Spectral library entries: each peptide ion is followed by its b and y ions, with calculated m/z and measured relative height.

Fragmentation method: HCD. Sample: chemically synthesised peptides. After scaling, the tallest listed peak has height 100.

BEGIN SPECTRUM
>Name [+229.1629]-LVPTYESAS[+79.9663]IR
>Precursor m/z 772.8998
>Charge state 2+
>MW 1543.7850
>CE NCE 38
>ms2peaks
175.1190   28.0 y1+;
288.2030   18.0 y2+;
343.2543   100.0 b1+;
442.3227   78.0 b2+;
640.4232   7.0 b4+;
932.5291   7.0 b6+;
1019.5611   4.0 b7+
END SPECTRUM

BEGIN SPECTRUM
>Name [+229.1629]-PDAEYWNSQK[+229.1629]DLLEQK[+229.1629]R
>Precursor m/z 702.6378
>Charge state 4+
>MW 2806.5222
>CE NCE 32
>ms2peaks
175.1190   18.2 y1+;
330.7213   27.3 y3++;
442.2499   36.4 b2+;
508.3267   100.0 y6++;
642.3297   27.3 b4+;
722.7406   9.1 y13+++;
789.4338   18.2 y15+++;
805.3929   18.2 b5+;
878.4775   18.2 b16+++;
896.9490   27.3 b11++
END SPECTRUM

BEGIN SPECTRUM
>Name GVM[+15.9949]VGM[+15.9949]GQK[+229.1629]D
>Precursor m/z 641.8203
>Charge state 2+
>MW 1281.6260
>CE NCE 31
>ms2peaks
157.0972   12.0 b2+;
304.1326   100.0 b3+;
403.2010   11.0 b4+;
412.2127   3.0 y5++;
440.7234   7.0 y6++;
460.2224   9.0 b5+;
490.2576   10.0 y7++;
491.3027   27.0 y2+;
563.7753   31.0 y8++;
575.3015   5.0 b9++;
607.2578   5.0 b6+;
619.3613   11.0 y3+;
664.2793   2.0 b7+;
676.3827   60.0 y4+;
823.4181   20.0 y5+;
880.4396   93.0 y6+;
979.5080   42.0 y7+
END SPECTRUM

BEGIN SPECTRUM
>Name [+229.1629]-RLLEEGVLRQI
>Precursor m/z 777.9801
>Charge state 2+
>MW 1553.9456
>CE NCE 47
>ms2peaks
132.1019   12.4 y1+;
260.1605   18.0 y2+;
386.2713   85.4 b1+;
416.2616   25.9 y3+;
435.7660   44.9 b5++;
464.2767   100.0 b6++;
499.3554   10.1 b2+;
513.8109   29.2 b7++;
529.3456   11.2 y4+;
570.3529   14.6 b8++;
612.4395   11.2 b3+;
628.4141   6.7 y5+;
648.4035   12.4 b9++;
685.4355   42.7 y6+;
712.4328   9.0 b10++;
741.4821   28.1 b4+;
814.4781   24.7 y7+;
870.5247   28.1 b5+;
927.5461   84.3 b6+;
943.5208   21.4 y8+;
1026.6145   27.0 b7+;
1056.6047   33.7 y9+;
1139.6986   15.7 b8+;
1169.6888   13.5 y10+
END SPECTRUM